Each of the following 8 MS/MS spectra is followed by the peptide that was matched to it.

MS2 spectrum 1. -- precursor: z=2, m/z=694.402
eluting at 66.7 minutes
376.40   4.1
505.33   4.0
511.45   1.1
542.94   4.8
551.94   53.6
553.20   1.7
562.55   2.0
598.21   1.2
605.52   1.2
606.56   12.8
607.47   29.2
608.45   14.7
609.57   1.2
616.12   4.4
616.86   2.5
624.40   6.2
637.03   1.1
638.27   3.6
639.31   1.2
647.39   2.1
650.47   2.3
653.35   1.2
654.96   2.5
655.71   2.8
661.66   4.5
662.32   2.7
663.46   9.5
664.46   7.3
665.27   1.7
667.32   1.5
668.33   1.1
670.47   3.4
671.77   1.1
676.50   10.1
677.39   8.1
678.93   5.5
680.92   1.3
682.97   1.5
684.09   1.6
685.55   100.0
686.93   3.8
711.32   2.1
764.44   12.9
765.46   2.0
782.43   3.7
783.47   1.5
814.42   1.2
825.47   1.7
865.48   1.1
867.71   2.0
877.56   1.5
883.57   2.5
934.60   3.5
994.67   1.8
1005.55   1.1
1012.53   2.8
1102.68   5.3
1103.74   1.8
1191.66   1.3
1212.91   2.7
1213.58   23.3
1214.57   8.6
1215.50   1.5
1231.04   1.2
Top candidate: TALPAGLSATEK[TMT6plex] - 99%
Molecular formula: C58[13C]4H107N14[15N]O20
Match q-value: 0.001
Stretches of unproven order: T1-L3, P4-A5, G6-L7
Interpreted peaks:
376.40   4.1 "y1"
505.33   4.0 "y2"
511.45   1.1 "?"
542.94   4.8 "?"
551.94   53.6 "y9^2+"
553.20   1.7 "?"
562.55   2.0 "?"
598.21   1.2 "?"
605.52   1.2 "?"
606.56   12.8 "y3 or b7-H2O"
607.47   29.2 "?"
608.45   14.7 "?"
609.57   1.2 "?"
616.12   4.4 "?"
616.86   2.5 "?"
624.40   6.2 "b7"
637.03   1.1 "?"
638.27   3.6 "?"
639.31   1.2 "?"
647.39   2.1 "?"
650.47   2.3 "?"
653.35   1.2 "?"
654.96   2.5 "?"
655.71   2.8 "?"
661.66   4.5 "?"
662.32   2.7 "?"
663.46   9.5 "?"
664.46   7.3 "?"
665.27   1.7 "?"
667.32   1.5 "?"
668.33   1.1 "?"
670.47   3.4 "?"
671.77   1.1 "?"
676.50   10.1 "?"
677.39   8.1 "y4"
678.93   5.5 "?"
680.92   1.3 "?"
682.97   1.5 "?"
684.09   1.6 "?"
685.55   100.0 "parent-H2O^2+"
686.93   3.8 "?"
711.32   2.1 "b8"
764.44   12.9 "y5"
765.46   2.0 "y5 iso1"
782.43   3.7 "b9"
783.47   1.5 "b9 iso1"
814.42   1.2 "?"
825.47   1.7 "?"
865.48   1.1 "?"
867.71   2.0 "?"
877.56   1.5 "?"
883.57   2.5 "b10"
934.60   3.5 "y7"
994.67   1.8 "?"
1005.55   1.1 "?"
1012.53   2.8 "b11"
1102.68   5.3 "y9"
1103.74   1.8 "y9 iso1"
1191.66   1.3 "?"
1212.91   2.7 "?"
1213.58   23.3 "?"
1214.57   8.6 "?"
1215.50   1.5 "?"
1231.04   1.2 "?"

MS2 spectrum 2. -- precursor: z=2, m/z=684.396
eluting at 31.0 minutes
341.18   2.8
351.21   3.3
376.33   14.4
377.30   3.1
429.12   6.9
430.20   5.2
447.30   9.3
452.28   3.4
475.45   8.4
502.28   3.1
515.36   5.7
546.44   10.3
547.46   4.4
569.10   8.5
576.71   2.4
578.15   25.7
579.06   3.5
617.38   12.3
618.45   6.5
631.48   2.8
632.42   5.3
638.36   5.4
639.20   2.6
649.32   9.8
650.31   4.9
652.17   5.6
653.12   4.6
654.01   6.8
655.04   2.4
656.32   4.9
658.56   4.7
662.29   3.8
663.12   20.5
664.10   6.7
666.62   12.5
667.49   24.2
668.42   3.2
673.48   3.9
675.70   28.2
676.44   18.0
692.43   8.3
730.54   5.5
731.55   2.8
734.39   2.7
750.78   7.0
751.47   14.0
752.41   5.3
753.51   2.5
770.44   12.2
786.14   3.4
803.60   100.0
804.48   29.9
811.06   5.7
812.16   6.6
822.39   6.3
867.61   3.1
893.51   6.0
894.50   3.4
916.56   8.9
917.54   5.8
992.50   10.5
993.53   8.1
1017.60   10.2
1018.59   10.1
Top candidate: NVHTGELAAVK[TMT6plex] - 99%
Molecular formula: C57[13C]4H103N16[15N]O18
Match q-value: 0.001
Stretches of unproven order: N1-V2, G5-E6
Interpreted peaks:
341.18   2.8 "?"
351.21   3.3 "b3"
376.33   14.4 "y1"
377.30   3.1 "y1 iso1"
429.12   6.9 "?"
430.20   5.2 "?"
447.30   9.3 "b9^2+"
452.28   3.4 "b4"
475.45   8.4 "y2"
502.28   3.1 "?"
515.36   5.7 "?"
546.44   10.3 "y3"
547.46   4.4 "y3 iso1"
569.10   8.5 "?"
576.71   2.4 "?"
578.15   25.7 "y9^2+"
579.06   3.5 "?"
617.38   12.3 "y4"
618.45   6.5 "y4 iso1"
631.48   2.8 "?"
632.42   5.3 "?"
638.36   5.4 "b6"
639.20   2.6 "b6 iso1"
649.32   9.8 "?"
650.31   4.9 "?"
652.17   5.6 "?"
653.12   4.6 "?"
654.01   6.8 "?"
655.04   2.4 "?"
656.32   4.9 "?"
658.56   4.7 "?"
662.29   3.8 "?"
663.12   20.5 "?"
664.10   6.7 "?"
666.62   12.5 "?"
667.49   24.2 "?"
668.42   3.2 "?"
673.48   3.9 "?"
675.70   28.2 "parent-H2O^2+"
676.44   18.0 "?"
692.43   8.3 "?"
730.54   5.5 "y5"
731.55   2.8 "y5 iso1"
734.39   2.7 "b7-NH3"
750.78   7.0 "?"
751.47   14.0 "b7"
752.41   5.3 "b7 iso1"
753.51   2.5 "?"
770.44   12.2 "?"
786.14   3.4 "?"
803.60   100.0 "?"
804.48   29.9 "?"
811.06   5.7 "?"
812.16   6.6 "?"
822.39   6.3 "b8"
867.61   3.1 "?"
893.51   6.0 "b9"
894.50   3.4 "b9 iso1"
916.56   8.9 "y7"
917.54   5.8 "y7 iso1"
992.50   10.5 "b10"
993.53   8.1 "b10 iso1"
1017.60   10.2 "y8"
1018.59   10.1 "?"

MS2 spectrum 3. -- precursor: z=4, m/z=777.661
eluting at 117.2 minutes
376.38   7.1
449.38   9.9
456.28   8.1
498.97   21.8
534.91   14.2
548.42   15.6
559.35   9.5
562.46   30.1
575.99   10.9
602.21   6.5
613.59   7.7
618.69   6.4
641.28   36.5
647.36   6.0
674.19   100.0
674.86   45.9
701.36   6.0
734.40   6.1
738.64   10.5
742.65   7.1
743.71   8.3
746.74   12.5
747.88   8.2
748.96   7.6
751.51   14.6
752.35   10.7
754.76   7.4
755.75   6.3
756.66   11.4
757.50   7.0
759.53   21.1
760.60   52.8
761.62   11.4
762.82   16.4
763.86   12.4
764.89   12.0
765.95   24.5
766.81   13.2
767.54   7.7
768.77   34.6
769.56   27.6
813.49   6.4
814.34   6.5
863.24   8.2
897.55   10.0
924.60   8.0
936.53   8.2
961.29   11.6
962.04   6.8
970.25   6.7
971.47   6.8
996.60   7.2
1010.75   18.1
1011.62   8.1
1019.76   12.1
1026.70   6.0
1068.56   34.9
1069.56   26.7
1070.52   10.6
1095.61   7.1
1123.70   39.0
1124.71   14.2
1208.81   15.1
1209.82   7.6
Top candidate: [TMT6plex]-ETAHSVLGSDANDVVITVPFDFGEK[TMT6plex] selected as M+2 - 90%
Molecular formula: C133[13C]8H219N31[15N]2O45
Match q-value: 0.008
Stretches of unproven order: E1-V14, I16-T17, F20-F22, G23-E24
Interpreted peaks:
376.38   7.1 "y1"
449.38   9.9 "?"
456.28   8.1 "?"
498.97   21.8 "?"
534.91   14.2 "y7^2+"
548.42   15.6 "?"
559.35   9.5 "?"
562.46   30.1 "y3"
575.99   10.9 "?"
602.21   6.5 "?"
613.59   7.7 "?"
618.69   6.4 "?"
641.28   36.5 "?"
647.36   6.0 "?"
674.19   100.0 "?"
674.86   45.9 "?"
701.36   6.0 "?"
734.40   6.1 "?"
738.64   10.5 "?"
742.65   7.1 "?"
743.71   8.3 "?"
746.74   12.5 "?"
747.88   8.2 "?"
748.96   7.6 "?"
751.51   14.6 "?"
752.35   10.7 "?"
754.76   7.4 "?"
755.75   6.3 "?"
756.66   11.4 "?"
757.50   7.0 "?"
759.53   21.1 "?"
760.60   52.8 "?"
761.62   11.4 "?"
762.82   16.4 "?"
763.86   12.4 "?"
764.89   12.0 "?"
765.95   24.5 "?"
766.81   13.2 "?"
767.54   7.7 "?"
768.77   34.6 "?"
769.56   27.6 "?"
813.49   6.4 "b14^2+"
814.34   6.5 "?"
863.24   8.2 "b15^2+"
897.55   10.0 "?"
924.60   8.0 "?"
936.53   8.2 "?"
961.29   11.6 "?"
962.04   6.8 "?"
970.25   6.7 "b17^2+"
971.47   6.8 "y6"
996.60   7.2 "a8"
1010.75   18.1 "b18-H2O^2+"
1011.62   8.1 "?"
1019.76   12.1 "b18^2+"
1026.70   6.0 "?"
1068.56   34.9 "y7"
1069.56   26.7 "y7 iso1"
1070.52   10.6 "?"
1095.61   7.1 "?"
1123.70   39.0 "?"
1124.71   14.2 "?"
1208.81   15.1 "?"
1209.82   7.6 "?"

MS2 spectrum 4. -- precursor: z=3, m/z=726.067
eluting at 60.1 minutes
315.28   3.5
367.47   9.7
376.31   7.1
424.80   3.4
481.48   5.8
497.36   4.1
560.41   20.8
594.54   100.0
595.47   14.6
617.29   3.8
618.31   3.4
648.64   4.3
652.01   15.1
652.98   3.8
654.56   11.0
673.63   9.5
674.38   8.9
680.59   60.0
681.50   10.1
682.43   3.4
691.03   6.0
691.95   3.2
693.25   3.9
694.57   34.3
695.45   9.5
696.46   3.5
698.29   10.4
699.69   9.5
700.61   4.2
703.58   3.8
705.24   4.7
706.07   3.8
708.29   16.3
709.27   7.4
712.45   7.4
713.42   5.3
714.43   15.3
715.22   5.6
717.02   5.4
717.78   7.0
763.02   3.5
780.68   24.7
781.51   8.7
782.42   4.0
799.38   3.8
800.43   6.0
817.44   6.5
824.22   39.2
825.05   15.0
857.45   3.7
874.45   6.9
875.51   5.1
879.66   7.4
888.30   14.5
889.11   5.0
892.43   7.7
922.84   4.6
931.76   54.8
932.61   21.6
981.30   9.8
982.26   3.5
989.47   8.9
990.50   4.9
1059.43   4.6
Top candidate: NTVSQSISGDPEIDK[TMT6plex]K[TMT6plex] - 99%
Molecular formula: C87[13C]8H160N22[15N]2O33
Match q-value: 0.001
Stretches of unproven order: N1-T2, I7-S8, P11-D14
Interpreted peaks:
315.28   3.5 "b3"
367.47   9.7 "y2^2+"
376.31   7.1 "y1"
424.80   3.4 "?"
481.48   5.8 "?"
497.36   4.1 "?"
560.41   20.8 "?"
594.54   100.0 "y6^2+"
595.47   14.6 "?"
617.29   3.8 "b6"
618.31   3.4 "?"
648.64   4.3 "?"
652.01   15.1 "y7^2+"
652.98   3.8 "?"
654.56   11.0 "y14^3+"
673.63   9.5 "?"
674.38   8.9 "?"
680.59   60.0 "y8^2+"
681.50   10.1 "?"
682.43   3.4 "?"
691.03   6.0 "?"
691.95   3.2 "?"
693.25   3.9 "?"
694.57   34.3 "?"
695.45   9.5 "?"
696.46   3.5 "?"
698.29   10.4 "?"
699.69   9.5 "?"
700.61   4.2 "?"
703.58   3.8 "?"
705.24   4.7 "?"
706.07   3.8 "?"
708.29   16.3 "?"
709.27   7.4 "?"
712.45   7.4 "b7-H2O"
713.42   5.3 "?"
714.43   15.3 "?"
715.22   5.6 "?"
717.02   5.4 "?"
717.78   7.0 "?"
763.02   3.5 "?"
780.68   24.7 "y10^2+"
781.51   8.7 "?"
782.42   4.0 "?"
799.38   3.8 "?"
800.43   6.0 "?"
817.44   6.5 "b8"
824.22   39.2 "y11^2+"
825.05   15.0 "?"
857.45   3.7 "?"
874.45   6.9 "b9"
875.51   5.1 "?"
879.66   7.4 "?"
888.30   14.5 "y12^2+"
889.11   5.0 "?"
892.43   7.7 "?"
922.84   4.6 "?"
931.76   54.8 "y13^2+"
932.61   21.6 "?"
981.30   9.8 "y14^2+"
982.26   3.5 "?"
989.47   8.9 "b10"
990.50   4.9 "b10 iso1"
1059.43   4.6 "?"

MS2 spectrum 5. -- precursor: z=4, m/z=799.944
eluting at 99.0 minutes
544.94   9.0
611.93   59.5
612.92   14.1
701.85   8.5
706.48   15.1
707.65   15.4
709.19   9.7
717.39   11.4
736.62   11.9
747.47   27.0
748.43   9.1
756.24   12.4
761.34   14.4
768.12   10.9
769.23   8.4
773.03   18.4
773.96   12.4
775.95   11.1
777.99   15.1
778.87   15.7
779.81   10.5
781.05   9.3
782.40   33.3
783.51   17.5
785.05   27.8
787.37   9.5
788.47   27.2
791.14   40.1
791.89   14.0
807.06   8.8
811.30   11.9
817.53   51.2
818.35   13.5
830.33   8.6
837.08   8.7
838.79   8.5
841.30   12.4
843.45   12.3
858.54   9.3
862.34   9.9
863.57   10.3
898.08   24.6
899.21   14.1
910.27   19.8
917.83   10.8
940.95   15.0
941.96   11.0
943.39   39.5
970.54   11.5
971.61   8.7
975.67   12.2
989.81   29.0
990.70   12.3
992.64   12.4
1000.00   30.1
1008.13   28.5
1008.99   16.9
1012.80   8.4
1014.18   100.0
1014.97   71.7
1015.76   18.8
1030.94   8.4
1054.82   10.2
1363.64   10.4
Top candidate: [TMT6plex]-FAALDNEEEDK[TMT6plex]EEEIIK[TMT6plex]EK[TMT6plex] selected as M+1 - 98%
Molecular formula: C130[13C]16H235N27[15N]4O47
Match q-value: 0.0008
Stretches of unproven order: F1-D5, N6-D10, K11-E14, I16-K19
Interpreted peaks:
544.94   9.0 "?"
611.93   59.5 "y9^3+"
612.92   14.1 "?"
701.85   8.5 "?"
706.48   15.1 "?"
707.65   15.4 "?"
709.19   9.7 "?"
717.39   11.4 "?"
736.62   11.9 "?"
747.47   27.0 "b5"
748.43   9.1 "b5 iso1"
756.24   12.4 "?"
761.34   14.4 "?"
768.12   10.9 "?"
769.23   8.4 "?"
773.03   18.4 "?"
773.96   12.4 "?"
775.95   11.1 "?"
777.99   15.1 "?"
778.87   15.7 "?"
779.81   10.5 "?"
781.05   9.3 "?"
782.40   33.3 "?"
783.51   17.5 "?"
785.05   27.8 "?"
787.37   9.5 "?"
788.47   27.2 "?"
791.14   40.1 "?"
791.89   14.0 "?"
807.06   8.8 "?"
811.30   11.9 "?"
817.53   51.2 "y14^3+"
818.35   13.5 "?"
830.33   8.6 "?"
837.08   8.7 "?"
838.79   8.5 "?"
841.30   12.4 "?"
843.45   12.3 "b6-H2O"
858.54   9.3 "?"
862.34   9.9 "?"
863.57   10.3 "?"
898.08   24.6 "?"
899.21   14.1 "?"
910.27   19.8 "?"
917.83   10.8 "?"
940.95   15.0 "?"
941.96   11.0 "?"
943.39   39.5 "?"
970.54   11.5 "?"
971.61   8.7 "?"
975.67   12.2 "y4"
989.81   29.0 "?"
990.70   12.3 "?"
992.64   12.4 "?"
1000.00   30.1 "?"
1008.13   28.5 "?"
1008.99   16.9 "?"
1012.80   8.4 "?"
1014.18   100.0 "?"
1014.97   71.7 "?"
1015.76   18.8 "?"
1030.94   8.4 "?"
1054.82   10.2 "b14^2+"
1363.64   10.4 "b10"

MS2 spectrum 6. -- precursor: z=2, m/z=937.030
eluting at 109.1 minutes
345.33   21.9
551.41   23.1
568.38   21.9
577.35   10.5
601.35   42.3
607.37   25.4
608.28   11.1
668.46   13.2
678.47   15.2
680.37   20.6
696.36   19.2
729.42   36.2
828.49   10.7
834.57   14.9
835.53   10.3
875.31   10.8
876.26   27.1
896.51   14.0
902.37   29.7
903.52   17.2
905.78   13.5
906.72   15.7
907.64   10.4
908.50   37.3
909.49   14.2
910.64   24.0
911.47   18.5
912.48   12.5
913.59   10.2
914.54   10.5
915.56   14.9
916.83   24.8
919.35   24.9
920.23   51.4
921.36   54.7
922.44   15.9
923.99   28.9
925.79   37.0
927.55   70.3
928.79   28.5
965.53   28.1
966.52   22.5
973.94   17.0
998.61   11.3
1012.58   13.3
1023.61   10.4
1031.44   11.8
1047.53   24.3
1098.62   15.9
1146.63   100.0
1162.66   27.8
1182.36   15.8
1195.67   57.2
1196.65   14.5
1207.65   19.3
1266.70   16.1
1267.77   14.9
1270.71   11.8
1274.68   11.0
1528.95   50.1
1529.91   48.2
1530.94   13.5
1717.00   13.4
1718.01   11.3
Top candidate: [TMT6plex]-N[Deamidated]GLLFTYGVTGSGK[TMT6plex] - 85%
Molecular formula: C80[13C]8H139N17[15N]2O25
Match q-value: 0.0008
Stretches of unproven order: G2-F5, T6-Y7, G8-V9, G11-K14
Interpreted peaks:
345.33   21.9 "b1"
551.41   23.1 "?"
568.38   21.9 "?"
577.35   10.5 "y4"
601.35   42.3 "?"
607.37   25.4 "?"
608.28   11.1 "?"
668.46   13.2 "?"
678.47   15.2 "y5"
680.37   20.6 "?"
696.36   19.2 "?"
729.42   36.2 "?"
828.49   10.7 "?"
834.57   14.9 "y7"
835.53   10.3 "y7 iso1"
875.31   10.8 "?"
876.26   27.1 "?"
896.51   14.0 "?"
902.37   29.7 "?"
903.52   17.2 "?"
905.78   13.5 "?"
906.72   15.7 "?"
907.64   10.4 "?"
908.50   37.3 "?"
909.49   14.2 "?"
910.64   24.0 "?"
911.47   18.5 "?"
912.48   12.5 "?"
913.59   10.2 "?"
914.54   10.5 "?"
915.56   14.9 "?"
916.83   24.8 "?"
919.35   24.9 "?"
920.23   51.4 "?"
921.36   54.7 "?"
922.44   15.9 "?"
923.99   28.9 "?"
925.79   37.0 "?"
927.55   70.3 "parent-H2O^2+"
928.79   28.5 "?"
965.53   28.1 "?"
966.52   22.5 "?"
973.94   17.0 "?"
998.61   11.3 "?"
1012.58   13.3 "?"
1023.61   10.4 "?"
1031.44   11.8 "?"
1047.53   24.3 "?"
1098.62   15.9 "y9"
1146.63   100.0 "?"
1162.66   27.8 "?"
1182.36   15.8 "?"
1195.67   57.2 "b9"
1196.65   14.5 "b9 iso1"
1207.65   19.3 "?"
1266.70   16.1 "?"
1267.77   14.9 "?"
1270.71   11.8 "?"
1274.68   11.0 "?"
1528.95   50.1 "y13"
1529.91   48.2 "y13 iso1"
1530.94   13.5 "?"
1717.00   13.4 "?"
1718.01   11.3 "?"

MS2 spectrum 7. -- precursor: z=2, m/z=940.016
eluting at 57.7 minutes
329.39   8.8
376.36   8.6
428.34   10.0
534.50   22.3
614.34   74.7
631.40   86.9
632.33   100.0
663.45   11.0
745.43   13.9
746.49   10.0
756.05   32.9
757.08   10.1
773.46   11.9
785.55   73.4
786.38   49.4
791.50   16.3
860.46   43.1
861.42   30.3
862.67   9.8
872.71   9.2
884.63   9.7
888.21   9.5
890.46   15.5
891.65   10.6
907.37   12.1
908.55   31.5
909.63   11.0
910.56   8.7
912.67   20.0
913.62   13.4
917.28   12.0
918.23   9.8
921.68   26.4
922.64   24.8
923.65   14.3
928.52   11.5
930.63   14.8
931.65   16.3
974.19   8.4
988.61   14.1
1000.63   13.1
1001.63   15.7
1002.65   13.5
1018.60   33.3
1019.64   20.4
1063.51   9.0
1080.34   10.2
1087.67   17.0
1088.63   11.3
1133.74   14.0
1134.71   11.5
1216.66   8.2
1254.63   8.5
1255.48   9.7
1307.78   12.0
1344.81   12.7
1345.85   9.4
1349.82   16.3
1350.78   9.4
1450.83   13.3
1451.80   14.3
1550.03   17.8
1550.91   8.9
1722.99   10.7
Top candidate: [TMT6plex]-VVTSEDQVQEGTK[TMT6plex] selected as M+1 - 99%
Molecular formula: C74[13C]8H138N18[15N]2O29
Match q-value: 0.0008
Stretches of unproven order: S4-E5, G11-T12
Interpreted peaks:
329.39   8.8 "b1"
376.36   8.6 "y1"
428.34   10.0 "b2"
534.50   22.3 "y3"
614.34   74.7 "?"
631.40   86.9 "?"
632.33   100.0 "?"
663.45   11.0 "y4"
745.43   13.9 "b5"
746.49   10.0 "?"
756.05   32.9 "?"
757.08   10.1 "?"
773.46   11.9 "y5-H2O"
785.55   73.4 "?"
786.38   49.4 "?"
791.50   16.3 "y5"
860.46   43.1 "b6"
861.42   30.3 "b6 iso1"
862.67   9.8 "?"
872.71   9.2 "?"
884.63   9.7 "?"
888.21   9.5 "?"
890.46   15.5 "y6"
891.65   10.6 "y6 iso1"
907.37   12.1 "?"
908.55   31.5 "?"
909.63   11.0 "?"
910.56   8.7 "?"
912.67   20.0 "?"
913.62   13.4 "?"
917.28   12.0 "?"
918.23   9.8 "?"
921.68   26.4 "?"
922.64   24.8 "?"
923.65   14.3 "?"
928.52   11.5 "?"
930.63   14.8 "parent-H2O^2+"
931.65   16.3 "?"
974.19   8.4 "?"
988.61   14.1 "b7"
1000.63   13.1 "y7-H2O"
1001.63   15.7 "y7-NH3"
1002.65   13.5 "?"
1018.60   33.3 "y7"
1019.64   20.4 "y7 iso1"
1063.51   9.0 "?"
1080.34   10.2 "?"
1087.67   17.0 "b8"
1088.63   11.3 "b8 iso1"
1133.74   14.0 "y8"
1134.71   11.5 "y8 iso1"
1216.66   8.2 "?"
1254.63   8.5 "?"
1255.48   9.7 "?"
1307.78   12.0 "?"
1344.81   12.7 "b10"
1345.85   9.4 "b10 iso1"
1349.82   16.3 "y10"
1350.78   9.4 "y10 iso1"
1450.83   13.3 "y11"
1451.80   14.3 "y11 iso1"
1550.03   17.8 "y12"
1550.91   8.9 "y12 iso1"
1722.99   10.7 "?"

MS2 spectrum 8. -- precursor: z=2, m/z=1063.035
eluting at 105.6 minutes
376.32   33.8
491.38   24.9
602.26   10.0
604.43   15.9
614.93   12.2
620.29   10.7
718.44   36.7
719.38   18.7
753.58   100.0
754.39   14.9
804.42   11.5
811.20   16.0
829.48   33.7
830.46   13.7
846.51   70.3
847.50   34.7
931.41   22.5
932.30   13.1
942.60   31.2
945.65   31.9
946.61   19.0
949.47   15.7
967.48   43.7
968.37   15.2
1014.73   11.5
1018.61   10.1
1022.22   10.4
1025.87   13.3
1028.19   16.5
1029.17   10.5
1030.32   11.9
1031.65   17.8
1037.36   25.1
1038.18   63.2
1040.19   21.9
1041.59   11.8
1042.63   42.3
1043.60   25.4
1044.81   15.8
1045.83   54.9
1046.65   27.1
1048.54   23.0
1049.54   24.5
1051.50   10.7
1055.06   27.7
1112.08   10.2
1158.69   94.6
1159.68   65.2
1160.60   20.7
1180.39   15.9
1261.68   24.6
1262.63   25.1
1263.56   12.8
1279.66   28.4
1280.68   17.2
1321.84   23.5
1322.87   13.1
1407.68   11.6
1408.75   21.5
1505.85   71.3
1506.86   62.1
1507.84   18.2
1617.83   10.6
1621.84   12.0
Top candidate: ELFDDPSYVNVQNLDK[TMT6plex] - 99%
Molecular formula: C92[13C]4H146N21[15N]O32
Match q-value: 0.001
Stretches of unproven order: E1-D4, V9-N10
Interpreted peaks:
376.32   33.8 "y1"
491.38   24.9 "y2"
602.26   10.0 "b5-H2O"
604.43   15.9 "y3"
614.93   12.2 "?"
620.29   10.7 "b5"
718.44   36.7 "y4"
719.38   18.7 "y4 iso1"
753.58   100.0 "y11^2+"
754.39   14.9 "?"
804.42   11.5 "b7"
811.20   16.0 "y12^2+"
829.48   33.7 "y5-NH3"
830.46   13.7 "y5-NH3 iso1"
846.51   70.3 "y5"
847.50   34.7 "y5 iso1"
931.41   22.5 "?"
932.30   13.1 "?"
942.60   31.2 "?"
945.65   31.9 "y6"
946.61   19.0 "y6 iso1"
949.47   15.7 "b8-H2O"
967.48   43.7 "b8"
968.37   15.2 "b8 iso1"
1014.73   11.5 "?"
1018.61   10.1 "?"
1022.22   10.4 "?"
1025.87   13.3 "?"
1028.19   16.5 "?"
1029.17   10.5 "?"
1030.32   11.9 "?"
1031.65   17.8 "?"
1037.36   25.1 "?"
1038.18   63.2 "?"
1040.19   21.9 "?"
1041.59   11.8 "y7-H2O"
1042.63   42.3 "y7-NH3"
1043.60   25.4 "y7-NH3 iso1"
1044.81   15.8 "?"
1045.83   54.9 "?"
1046.65   27.1 "?"
1048.54   23.0 "b9-H2O"
1049.54   24.5 "?"
1051.50   10.7 "?"
1055.06   27.7 "?"
1112.08   10.2 "?"
1158.69   94.6 "y8"
1159.68   65.2 "y8 iso1"
1160.60   20.7 "?"
1180.39   15.9 "?"
1261.68   24.6 "b11-H2O"
1262.63   25.1 "b11-NH3"
1263.56   12.8 "b11-NH3 iso1"
1279.66   28.4 "b11"
1280.68   17.2 "b11 iso1"
1321.84   23.5 "y9"
1322.87   13.1 "y9 iso1"
1407.68   11.6 "b12"
1408.75   21.5 "y10"
1505.85   71.3 "y11"
1506.86   62.1 "y11 iso1"
1507.84   18.2 "?"
1617.83   10.6 "b14-NH3"
1621.84   12.0 "?"

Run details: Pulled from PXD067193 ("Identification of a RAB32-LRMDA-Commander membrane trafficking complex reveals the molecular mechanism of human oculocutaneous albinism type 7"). The analysed material came from Homo sapiens. Experimental condition: material: GFP-trap pulldown from cultured cells; treatment: GFP-trap pull-down; method: TMT 10plex, high-pH fractionated, SPS-MS3, Proteome Discoverer result file. Proteins were cut into peptides with trypsin. Fragmentation used: CID. Fragments were measured at unit resolution, so match them within 0.5 m/z.